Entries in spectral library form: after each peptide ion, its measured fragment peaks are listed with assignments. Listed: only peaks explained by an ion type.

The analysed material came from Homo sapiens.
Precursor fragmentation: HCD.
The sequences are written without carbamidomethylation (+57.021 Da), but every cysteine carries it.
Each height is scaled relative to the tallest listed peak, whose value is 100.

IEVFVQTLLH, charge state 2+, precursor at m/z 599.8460
102.055 = 11 [Imm-E] / 110.072 = 31 [Imm-H]
120.081 = 67 [Imm-F] / 156.077 = 35 [y1]
199.180 = 18 [internal LL-CO] / 215.139 = 72 [a2]
219.149 = 17 [internal VF-CO] / 227.177 = 7 [internal LL]
228.135 = 5 [internal VQ] / 243.134 = 100 [b2]
247.144 = 18 [internal VF] / 269.160 = 16 [y2]
342.203 = 16 [b3] / 483.293 = 10 [y4]
594.324 = 10 [y5-NH3] / 611.351 = 10 [y5]
710.422 = 18 [y6] / 857.490 = 17 [y7]
Reliability: secure, 99%

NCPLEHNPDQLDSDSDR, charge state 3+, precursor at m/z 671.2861
158.092 = 8 [y1-NH3] / 175.119 = 41 [y1]
242.149 = 27 [internal QL] / 247.085 = 17 [a2]
252.109 = 7 [internal HN] / 258.055 = 8 [b2-NH3]
275.080 = 59 [b2] / 340.187 = 8 [internal PLE]
377.177 = 31 [y3] / 477.246 = 15 [internal PLEH]
579.235 = 59 [y5] / 591.288 = 43 [internal PLEHN]
694.263 = 56 [y6] / 699.796 = 15 [y12^2]
755.315 = 6 [y13-H2O^2] / 807.342 = 37 [y7]
848.338 = 38 [b7-NH3] / 860.879 = 25 [y15-NH3^2]
869.385 = 100 [y15^2] / 935.405 = 21 [y8]
1147.483 = 68 [y10] / 1261.523 = 21 [y11]
Reliability: secure, 99%

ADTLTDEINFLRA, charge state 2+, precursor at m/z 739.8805
159.077 = 3 [a2] / 187.072 = 11 [b2]
187.144 = 13 [internal TL-CO] / 215.139 = 8 [internal TL]
217.082 = 6 [internal DT] / 246.156 = 9 [y2]
270.109 = 27 [b3-H2O] / 288.119 = 39 [b3]
346.125 = 3 [internal TDE] / 359.241 = 6 [y3]
373.209 = 4 [a4] / 383.193 = 6 [b4-H2O]
401.203 = 3 [b4] / 502.251 = 3 [b5]
506.309 = 8 [y4] / 620.353 = 29 [y5]
637.840 = 5 [y11-H2O^2] / 733.436 = 26 [y6]
844.468 = 4 [y7-H2O] / 862.479 = 30 [y7]
977.505 = 53 [y8] / 1060.543 = 4 [y9-H2O]
1061.531 = 4 [y9-NH3] / 1078.553 = 100 [y9]
1173.627 = 3 [y10-H2O] / 1191.638 = 17 [y10]
1292.691 = 5 [y11]
Reliability: secure, 99%